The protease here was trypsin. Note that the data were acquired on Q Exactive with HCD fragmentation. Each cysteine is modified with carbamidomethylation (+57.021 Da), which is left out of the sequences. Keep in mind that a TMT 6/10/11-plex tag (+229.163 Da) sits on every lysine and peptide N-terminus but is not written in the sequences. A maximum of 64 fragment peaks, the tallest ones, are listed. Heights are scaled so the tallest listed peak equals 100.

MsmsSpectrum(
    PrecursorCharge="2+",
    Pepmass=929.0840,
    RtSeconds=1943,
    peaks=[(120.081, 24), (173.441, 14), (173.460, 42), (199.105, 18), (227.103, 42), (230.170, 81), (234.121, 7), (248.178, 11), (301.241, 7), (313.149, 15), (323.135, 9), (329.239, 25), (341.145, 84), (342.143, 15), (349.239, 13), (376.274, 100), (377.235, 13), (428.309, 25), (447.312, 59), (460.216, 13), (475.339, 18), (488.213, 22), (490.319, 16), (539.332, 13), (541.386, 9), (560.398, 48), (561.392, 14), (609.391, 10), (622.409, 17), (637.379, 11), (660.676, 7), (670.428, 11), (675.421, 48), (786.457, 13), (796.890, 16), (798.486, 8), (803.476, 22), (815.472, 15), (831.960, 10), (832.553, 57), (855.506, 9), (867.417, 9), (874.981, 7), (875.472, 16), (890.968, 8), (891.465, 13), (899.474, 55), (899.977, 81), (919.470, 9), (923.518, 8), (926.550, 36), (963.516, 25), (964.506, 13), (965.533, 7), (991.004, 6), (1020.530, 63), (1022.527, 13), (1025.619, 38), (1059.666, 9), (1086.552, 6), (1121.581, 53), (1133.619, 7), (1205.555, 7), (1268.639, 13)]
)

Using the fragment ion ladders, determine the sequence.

Precursor m/z 929.0840, charge 2+, neutral mass 1856.153 Da.

Beginning at water plus a proton (19.018), read the y ions from the C-terminus:
y1 376.274: +357.256 = K(+229.16)
y2 475.339: +99.065 = V
y3 622.409: +147.070 = F
y5 832.553: +210.144 = a gap consistent with L/I + P
y ion 1059.666: +227.113 = a gap consistent with L/I + N, or Q + V
Taking the last y ion from MH+ leaves 797.49 = a gap (residues unknown)

b ladder (N-terminus first), start = proton (1.007):
b1 329.239: +328.232 = V with the terminal +229.16
b2 428.309: +99.070 = V
b3 541.386: +113.077 = L/I
b4 670.428: +129.042 = E
b5 798.486: +128.058 = Q
b6 855.506: +57.020 = G
b7 926.550: +71.044 = A
b8 1025.619: +99.069 = V

Together the steps give VVLEQGAV[gap 210.144]FVK, with each open stretch written as its mass. L = Leu or Ile.

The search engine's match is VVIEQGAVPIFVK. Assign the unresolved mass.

The gap of 210.144 is PI, calculated 210.137.
Calculated mass 1856.154 Da; observed 1856.153 Da.

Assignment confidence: 99%
Identified fragments: 376.274: y1, 475.339: y2, 622.409: y3, 832.553: y5, 1059.666: y8, 329.239: b1, 428.309: b2, 541.386: b3, 670.428: b4, 798.486: b5, 855.506: b6, 926.550: b7, 1025.619: b8, 301.241: a1, 120.081: imm F, 230.170: cleaved tag